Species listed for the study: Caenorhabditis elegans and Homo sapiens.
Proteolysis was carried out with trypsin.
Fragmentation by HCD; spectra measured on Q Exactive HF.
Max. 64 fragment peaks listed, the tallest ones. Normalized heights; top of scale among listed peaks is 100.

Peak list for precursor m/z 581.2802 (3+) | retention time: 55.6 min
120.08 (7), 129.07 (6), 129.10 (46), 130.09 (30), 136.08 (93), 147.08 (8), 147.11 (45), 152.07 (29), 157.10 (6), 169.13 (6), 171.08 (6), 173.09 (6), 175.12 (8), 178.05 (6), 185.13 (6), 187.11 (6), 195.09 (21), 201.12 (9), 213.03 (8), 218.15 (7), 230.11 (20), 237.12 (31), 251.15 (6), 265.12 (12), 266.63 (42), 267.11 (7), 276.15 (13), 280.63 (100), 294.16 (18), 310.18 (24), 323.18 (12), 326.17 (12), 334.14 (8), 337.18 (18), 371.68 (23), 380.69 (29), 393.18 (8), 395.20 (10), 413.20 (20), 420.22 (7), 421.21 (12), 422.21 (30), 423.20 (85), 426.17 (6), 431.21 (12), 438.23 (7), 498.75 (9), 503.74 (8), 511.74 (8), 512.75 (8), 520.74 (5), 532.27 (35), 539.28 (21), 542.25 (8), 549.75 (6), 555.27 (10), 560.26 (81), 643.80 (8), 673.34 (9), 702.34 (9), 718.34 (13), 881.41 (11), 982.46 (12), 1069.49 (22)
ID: unknown